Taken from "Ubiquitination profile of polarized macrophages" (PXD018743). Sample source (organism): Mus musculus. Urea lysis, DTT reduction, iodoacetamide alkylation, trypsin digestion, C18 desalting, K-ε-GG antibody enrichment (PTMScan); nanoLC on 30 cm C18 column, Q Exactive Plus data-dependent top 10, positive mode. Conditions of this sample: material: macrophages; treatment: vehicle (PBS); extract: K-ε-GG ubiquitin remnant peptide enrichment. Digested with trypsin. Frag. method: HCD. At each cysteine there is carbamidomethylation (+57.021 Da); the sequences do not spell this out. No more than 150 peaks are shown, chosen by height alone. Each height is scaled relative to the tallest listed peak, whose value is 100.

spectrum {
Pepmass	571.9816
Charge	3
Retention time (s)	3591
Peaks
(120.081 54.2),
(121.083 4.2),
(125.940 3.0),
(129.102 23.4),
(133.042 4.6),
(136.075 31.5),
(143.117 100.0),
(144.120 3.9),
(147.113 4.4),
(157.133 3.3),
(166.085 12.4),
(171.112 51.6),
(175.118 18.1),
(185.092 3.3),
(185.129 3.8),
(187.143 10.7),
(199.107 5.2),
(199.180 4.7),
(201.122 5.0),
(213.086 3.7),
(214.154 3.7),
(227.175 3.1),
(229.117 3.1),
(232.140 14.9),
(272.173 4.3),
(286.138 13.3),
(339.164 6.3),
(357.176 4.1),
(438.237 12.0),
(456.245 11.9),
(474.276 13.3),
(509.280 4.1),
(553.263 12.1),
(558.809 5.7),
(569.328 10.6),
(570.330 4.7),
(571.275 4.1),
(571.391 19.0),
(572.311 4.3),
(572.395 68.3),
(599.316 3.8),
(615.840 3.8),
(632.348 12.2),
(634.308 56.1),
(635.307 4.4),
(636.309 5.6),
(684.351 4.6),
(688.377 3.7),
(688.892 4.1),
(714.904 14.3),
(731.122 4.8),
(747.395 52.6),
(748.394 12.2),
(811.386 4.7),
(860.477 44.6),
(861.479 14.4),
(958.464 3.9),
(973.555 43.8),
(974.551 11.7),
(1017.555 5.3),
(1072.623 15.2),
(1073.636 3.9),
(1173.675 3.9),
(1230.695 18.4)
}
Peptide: GLDPTGTVILLCK(gg)GR
Probability: 0.99
Alternative assignments: none found
PTMs: a diglycine remnant of ubiquitin on K13
Theoretical neutral mass: 1712.9243 Da
Precursor mass error: -0.8 ppm
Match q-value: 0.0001
Matched peaks: 133.042 -> imm(C(cam)); 143.117 -> a2; 144.120 -> a2 isotope; 171.112 -> b2; 175.118 -> y1; 185.092 -> int DP-CO; 199.107 -> int PT; 199.180 -> int IL-CO; 201.122 -> int TV; 213.086 -> int DP; 227.175 -> int IL; 229.117 -> int LD; 232.140 -> y2; 286.138 -> b3; 357.176 -> int PTGT; 456.245 -> int PTGTV; 474.276 -> y3; 569.328 -> int PTGTVI; 570.330 -> int PTGTVI isotope; 634.308 -> y4; 635.307 -> y4 isotope; 714.904 -> y12^2; 747.395 -> y5; 748.394 -> y5 isotope; 860.477 -> y6; 861.479 -> y6 isotope; 973.555 -> y7; 974.551 -> y7 isotope; 1072.623 -> y8; 1073.636 -> y8 isotope; 1173.675 -> y9; 1230.695 -> y10